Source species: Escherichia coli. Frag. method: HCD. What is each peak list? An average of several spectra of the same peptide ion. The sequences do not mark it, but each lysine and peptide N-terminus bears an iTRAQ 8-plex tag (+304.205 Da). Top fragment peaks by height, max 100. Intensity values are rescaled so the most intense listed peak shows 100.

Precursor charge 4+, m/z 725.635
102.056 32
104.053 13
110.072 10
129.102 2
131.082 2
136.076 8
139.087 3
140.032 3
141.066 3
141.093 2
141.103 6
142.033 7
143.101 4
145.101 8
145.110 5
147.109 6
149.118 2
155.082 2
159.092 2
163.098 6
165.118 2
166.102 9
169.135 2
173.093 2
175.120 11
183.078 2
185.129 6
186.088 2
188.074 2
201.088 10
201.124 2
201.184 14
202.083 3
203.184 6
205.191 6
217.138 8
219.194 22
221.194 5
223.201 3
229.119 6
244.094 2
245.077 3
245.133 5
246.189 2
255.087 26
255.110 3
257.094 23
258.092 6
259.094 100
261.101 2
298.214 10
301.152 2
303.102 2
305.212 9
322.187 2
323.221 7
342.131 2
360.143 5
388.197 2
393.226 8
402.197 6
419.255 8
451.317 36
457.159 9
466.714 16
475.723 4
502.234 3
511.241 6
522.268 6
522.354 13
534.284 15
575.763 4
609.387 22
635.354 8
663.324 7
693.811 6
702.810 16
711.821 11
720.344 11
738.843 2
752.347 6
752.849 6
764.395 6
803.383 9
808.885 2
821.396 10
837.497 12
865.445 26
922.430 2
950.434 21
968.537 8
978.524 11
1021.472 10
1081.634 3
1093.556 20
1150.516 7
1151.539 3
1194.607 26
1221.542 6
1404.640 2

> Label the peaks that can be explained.
451.317 [y1], 102.056 [imm. E], 609.387 [y3], 950.434 [b6], 534.284 [b2], 104.053 [imm. M], 522.354 [y2], 837.497 [y5], 720.344 [b4], 298.214 [int IAL], 821.396 [b5], 1021.472 [b7], 305.212 [cleaved tag], 803.383 [b5-H2O], 968.537 [y6], 419.255 [b1], 1150.516 [b8], 663.324 [b3], 1221.542 [b9], 301.152 [int NSV], 922.430 [a6]

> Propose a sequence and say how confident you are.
{"NDEGTEAEANSVIALLMLDSAK": "99%"}

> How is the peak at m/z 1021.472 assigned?
The ion b7 gives the peak at m/z 1021.472; it corresponds to the first 7 residues (NDEGTEA), charge 1+.